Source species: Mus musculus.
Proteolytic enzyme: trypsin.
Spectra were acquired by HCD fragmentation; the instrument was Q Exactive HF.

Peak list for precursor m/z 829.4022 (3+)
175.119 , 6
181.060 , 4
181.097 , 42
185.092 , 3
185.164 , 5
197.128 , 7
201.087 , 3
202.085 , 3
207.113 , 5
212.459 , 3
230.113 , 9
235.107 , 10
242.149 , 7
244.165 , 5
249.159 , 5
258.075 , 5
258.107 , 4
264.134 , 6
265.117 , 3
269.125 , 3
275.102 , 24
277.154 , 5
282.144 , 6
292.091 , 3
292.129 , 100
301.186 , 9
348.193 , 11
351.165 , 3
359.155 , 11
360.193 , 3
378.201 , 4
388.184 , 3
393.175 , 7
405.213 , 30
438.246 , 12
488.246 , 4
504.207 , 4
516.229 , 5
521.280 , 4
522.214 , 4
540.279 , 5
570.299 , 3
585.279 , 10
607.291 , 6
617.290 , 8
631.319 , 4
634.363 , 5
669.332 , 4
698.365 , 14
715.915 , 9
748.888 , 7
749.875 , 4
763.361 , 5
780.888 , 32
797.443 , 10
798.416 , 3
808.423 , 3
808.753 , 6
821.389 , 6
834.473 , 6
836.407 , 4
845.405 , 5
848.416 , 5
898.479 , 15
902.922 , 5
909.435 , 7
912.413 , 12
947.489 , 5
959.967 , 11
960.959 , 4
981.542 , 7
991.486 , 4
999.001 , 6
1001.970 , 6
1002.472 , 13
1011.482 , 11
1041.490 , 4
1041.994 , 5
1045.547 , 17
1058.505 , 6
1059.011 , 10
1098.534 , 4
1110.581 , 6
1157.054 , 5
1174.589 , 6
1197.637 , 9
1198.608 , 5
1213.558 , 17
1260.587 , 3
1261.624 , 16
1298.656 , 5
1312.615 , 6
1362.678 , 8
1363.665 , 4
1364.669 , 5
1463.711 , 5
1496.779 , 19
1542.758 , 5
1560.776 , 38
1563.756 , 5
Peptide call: YQLYTGAEPTTSEFTVLM[+15.9949]HGPK (confident, 99%)
PTMs: oxidation on M18
Elemental formula: C112H168N26O36S
Theoretical neutral mass: 2485.1835 Da
Explained intensity: 61%
Cleavages seen: 18 of 21
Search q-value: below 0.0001
Taxon: Mus musculus
Order not shown by the fragments: Y1-Q2, G6-A7, P21-K22
Assigned peaks: int(AE) = 201.087, int(TGA) = 230.113, int(QL) = 242.149, y2 = 244.165, int(LY-CO) = 249.159, int(GAE) = 258.107, a2 = 264.134, int(YT) = 265.117, b2-NH3 = 275.102, int(LY) = 277.154, b2 = 292.129, y3 = 301.186, int(FTV) = 348.193, int(TGAE) = 359.155, int(VLM[+15.9949]) = 360.193, int(LYT) = 378.201, b3-NH3 = 388.184, int(YTGA) = 393.175, b3 = 405.213, y4 = 438.246, int(PTTSE) = 516.229, y5-CH4SO = 521.280, y5 = 585.279, y11^2+ = 631.319, y6-CH4SO = 634.363, b5 = 669.332, y6 = 698.365, y14-CH4SO^2+ = 748.888, y14^2+ = 780.888, y7 = 797.443, y15-H2O^2+ = 836.407, y15^2+ = 845.405, y8 = 898.479, y17^2+ = 909.435, y18^2+ = 959.967, y19^2+ = 1041.490, y19^2+ M+1 = 1041.994, y9 = 1045.547, y10 = 1174.589, y11 = 1261.624, b12 = 1312.615, y12 = 1362.678, y13 = 1463.711, y14-CH4SO = 1496.779, y14-H2O = 1542.758, y14 = 1560.776